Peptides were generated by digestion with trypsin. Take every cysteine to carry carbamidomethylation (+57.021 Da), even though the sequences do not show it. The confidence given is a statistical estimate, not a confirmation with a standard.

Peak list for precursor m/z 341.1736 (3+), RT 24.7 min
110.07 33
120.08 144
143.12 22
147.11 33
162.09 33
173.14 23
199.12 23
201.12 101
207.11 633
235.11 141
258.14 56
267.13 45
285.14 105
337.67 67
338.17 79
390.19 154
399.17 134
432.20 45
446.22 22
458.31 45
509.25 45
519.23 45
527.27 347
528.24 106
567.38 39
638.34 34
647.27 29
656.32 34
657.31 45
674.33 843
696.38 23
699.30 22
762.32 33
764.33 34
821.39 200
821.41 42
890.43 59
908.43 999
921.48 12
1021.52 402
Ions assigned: imm H 110.07; imm F 120.08; y1 147.11; b2 201.12; int. SF-CO 207.11; int. SF 235.11; int. FH 285.14; y5++ 337.67; y3 390.19; int. FFH 432.20; y4-H2O 509.25; int. SFFH 519.23; y4 527.27; y5-H2O 656.32; y5-NH3 657.31; y5 674.33; y6 821.39; y7-H2O 890.43; y7 908.43
Candidate: ISFFHNEK 0.99
Mods: none
Chemical formula: C48H68N12O13
Share of listed intensity explained: 76%
Backbone bonds with an ion: 6 of 7
Observed mass: 1020.499 Da